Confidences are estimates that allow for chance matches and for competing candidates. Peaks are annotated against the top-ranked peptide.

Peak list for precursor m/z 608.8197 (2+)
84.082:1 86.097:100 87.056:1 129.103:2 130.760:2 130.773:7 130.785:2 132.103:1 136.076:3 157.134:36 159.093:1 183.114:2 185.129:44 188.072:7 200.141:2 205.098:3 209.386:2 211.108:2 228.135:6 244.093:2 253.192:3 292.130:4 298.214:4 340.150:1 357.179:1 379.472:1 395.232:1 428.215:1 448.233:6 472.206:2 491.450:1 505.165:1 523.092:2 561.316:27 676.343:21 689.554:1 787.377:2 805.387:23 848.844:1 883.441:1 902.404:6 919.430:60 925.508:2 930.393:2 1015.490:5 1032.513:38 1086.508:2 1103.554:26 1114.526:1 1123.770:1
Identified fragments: 86.097 immonium L/I | 919.430 y7 | 185.129 b2 | 1032.513 y8 | 157.134 a2 | 561.316 y4 | 1103.554 y9 | 805.387 y6 | 676.343 y5 | 448.233 y3 | 228.135 internal-LN | 902.404 y7-NH3 | 1015.490 y8-NH3 | 292.130 y2 | 298.214 b3 | 205.098 y1 | 787.377 y6-H2O | 200.141 internal-LN-CO | 472.206 internal-LNED | 925.508 b8 | 244.093 internal-NE | 159.093 immonium W | 87.056 immonium N | 428.215 internal-ALNE | 395.232 b4-NH3 | 357.179 internal-LNE
Call: IALNEDLRSW (0.70); alternatively LALNEDLRSW (0.25)
Neutral mass: 1215.625 Da

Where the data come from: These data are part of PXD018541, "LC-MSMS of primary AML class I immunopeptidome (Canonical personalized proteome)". The specimen is from Homo sapiens. Was there a digestion step? No, the peptides were measured without protease treatment. Run on Q Exactive HF.